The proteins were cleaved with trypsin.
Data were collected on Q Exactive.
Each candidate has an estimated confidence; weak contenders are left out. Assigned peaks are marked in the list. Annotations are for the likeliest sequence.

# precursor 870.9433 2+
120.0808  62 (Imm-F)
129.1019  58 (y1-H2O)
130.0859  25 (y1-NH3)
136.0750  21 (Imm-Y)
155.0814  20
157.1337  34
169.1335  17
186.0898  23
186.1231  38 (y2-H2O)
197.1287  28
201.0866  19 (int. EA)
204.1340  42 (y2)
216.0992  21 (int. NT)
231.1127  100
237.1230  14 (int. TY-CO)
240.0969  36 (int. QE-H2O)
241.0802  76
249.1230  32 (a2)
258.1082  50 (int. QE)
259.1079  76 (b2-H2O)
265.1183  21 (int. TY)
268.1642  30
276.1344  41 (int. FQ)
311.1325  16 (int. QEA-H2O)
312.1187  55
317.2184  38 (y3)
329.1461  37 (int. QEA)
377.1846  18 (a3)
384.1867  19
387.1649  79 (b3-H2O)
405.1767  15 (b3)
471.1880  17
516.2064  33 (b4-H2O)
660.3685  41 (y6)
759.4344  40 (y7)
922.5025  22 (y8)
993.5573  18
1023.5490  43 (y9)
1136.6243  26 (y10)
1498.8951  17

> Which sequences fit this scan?
EFQEALTYVNTQLGK 95%

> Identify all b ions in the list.
b3.

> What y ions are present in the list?
y2, y3, y6, y7, y8, y9 and y10.

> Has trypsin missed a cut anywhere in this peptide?
None present.